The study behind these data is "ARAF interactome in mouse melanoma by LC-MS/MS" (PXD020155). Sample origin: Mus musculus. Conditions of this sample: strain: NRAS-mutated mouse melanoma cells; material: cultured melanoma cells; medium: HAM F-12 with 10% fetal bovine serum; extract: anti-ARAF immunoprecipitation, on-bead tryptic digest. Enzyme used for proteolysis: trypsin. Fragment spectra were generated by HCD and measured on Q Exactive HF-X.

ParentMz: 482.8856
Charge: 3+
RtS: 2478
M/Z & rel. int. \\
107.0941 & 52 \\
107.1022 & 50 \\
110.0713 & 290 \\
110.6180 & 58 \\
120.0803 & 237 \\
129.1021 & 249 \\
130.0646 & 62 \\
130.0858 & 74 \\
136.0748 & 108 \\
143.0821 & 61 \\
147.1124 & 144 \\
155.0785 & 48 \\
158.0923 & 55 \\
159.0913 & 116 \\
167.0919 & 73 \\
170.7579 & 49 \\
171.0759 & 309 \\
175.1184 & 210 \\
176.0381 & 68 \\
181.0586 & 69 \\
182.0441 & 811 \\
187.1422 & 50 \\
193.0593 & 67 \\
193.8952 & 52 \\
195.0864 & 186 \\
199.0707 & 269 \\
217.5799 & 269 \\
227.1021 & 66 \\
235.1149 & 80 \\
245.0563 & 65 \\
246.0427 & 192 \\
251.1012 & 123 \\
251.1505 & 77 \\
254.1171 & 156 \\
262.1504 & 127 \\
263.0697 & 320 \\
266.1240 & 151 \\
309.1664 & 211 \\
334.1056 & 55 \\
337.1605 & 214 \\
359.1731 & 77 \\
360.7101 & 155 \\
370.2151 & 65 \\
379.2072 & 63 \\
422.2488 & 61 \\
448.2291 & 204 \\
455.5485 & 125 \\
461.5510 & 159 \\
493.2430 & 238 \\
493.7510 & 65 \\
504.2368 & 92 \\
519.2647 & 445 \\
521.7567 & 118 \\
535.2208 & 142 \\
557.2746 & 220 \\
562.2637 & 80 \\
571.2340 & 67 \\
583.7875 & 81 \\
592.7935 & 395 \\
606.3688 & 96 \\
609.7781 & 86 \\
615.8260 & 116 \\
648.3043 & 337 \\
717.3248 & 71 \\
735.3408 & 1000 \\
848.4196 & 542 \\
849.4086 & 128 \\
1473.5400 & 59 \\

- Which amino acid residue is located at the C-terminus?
  R, that is, arginine.

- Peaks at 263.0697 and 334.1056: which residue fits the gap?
  It works out to 71.0359, which fits alanine (A) (residue mass 71.0371).

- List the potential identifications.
  DM[Oxidation]AAGHLSEAWSR
Confidence: firm, 99%

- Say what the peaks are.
  110.0713 = Imm-H; 143.0821 = AA internal; 158.0923 = y1-NH3; 159.0913 = Imm-W; 167.0919 = GH-CO internal; 175.1184 = y1; 195.0864 = GH internal; 199.0707 = b2-CH4SO; 245.0563 = b2-H2O; 251.1505 = HL internal; 262.1504 = y2; 263.0697 = b2; 266.1240 = AGH internal; 334.1056 = b3; 337.1605 = AAGH internal; 359.1731 = y6-H2O++; 379.2072 = AGHL internal; 448.2291 = y3; 461.5510 = precursor-CH4SO+++; 493.2430 = y8++; 519.2647 = y4; 521.7567 = y9++; 535.2208 = b6-CH4SO; 557.2746 = y10++; 583.7875 = y11-H2O++; 592.7935 = y11++; 648.3043 = y5; 717.3248 = y6-H2O; 735.3408 = y6; 848.4196 = y7

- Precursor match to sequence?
  Expected m/z 482.8859; deviation -0.5 ppm.

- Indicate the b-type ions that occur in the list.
  b2 and b3.

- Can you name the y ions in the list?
  y1, y2, y3, y4, y5, y6, y7, y8, y9, y10 and y11.

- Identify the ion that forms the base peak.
  The m/z 735.3408 peak is y6, meaning the last 6 residues (SEAWSR), charge 1+.